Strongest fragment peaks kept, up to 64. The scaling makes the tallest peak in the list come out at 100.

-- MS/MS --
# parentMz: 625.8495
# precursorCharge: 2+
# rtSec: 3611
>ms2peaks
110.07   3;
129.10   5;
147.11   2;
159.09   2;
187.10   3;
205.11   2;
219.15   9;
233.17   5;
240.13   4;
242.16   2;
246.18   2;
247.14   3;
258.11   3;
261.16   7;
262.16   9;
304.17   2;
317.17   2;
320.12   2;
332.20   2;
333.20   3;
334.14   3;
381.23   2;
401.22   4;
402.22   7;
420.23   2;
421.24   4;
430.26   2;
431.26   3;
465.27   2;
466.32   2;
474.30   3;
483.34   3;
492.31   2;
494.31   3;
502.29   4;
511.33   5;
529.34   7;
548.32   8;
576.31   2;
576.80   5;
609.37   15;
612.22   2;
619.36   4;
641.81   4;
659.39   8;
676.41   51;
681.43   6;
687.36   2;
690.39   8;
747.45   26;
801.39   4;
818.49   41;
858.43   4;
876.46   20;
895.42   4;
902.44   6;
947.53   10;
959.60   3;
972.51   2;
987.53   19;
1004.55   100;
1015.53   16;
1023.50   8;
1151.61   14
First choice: VFGEAAPYLRK
Estimated probability: 99%
Modifications: none
Monoisotopic mass: 1249.6819 Da
Mass error: +2.0 ppm
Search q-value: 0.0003
Residues whose order the peaks leave open: P7-R10
What each peak is:
1004.55  y9
676.41  y5
818.49  y7
747.45  y6
987.53  y9-NH3
1151.61  y10
947.53  y8
219.15  a2
659.39  y5-NH3
129.10  y1-H2O
240.13  int. AAP
247.14  b2
258.11  int. GEA
334.14  int. FGE
304.17  b3
147.11  y1
465.27  y8-H2O^2

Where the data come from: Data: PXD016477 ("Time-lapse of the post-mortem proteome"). Material from Mus musculus was analysed. Experimental condition: strain: CBB6F1; material: mandible (dentary); genotype: wild type; treatment: post-mortem at 21 °C; time: 24 h post-mortem. The sample was digested using trypsin. Spectra from Q Exactive.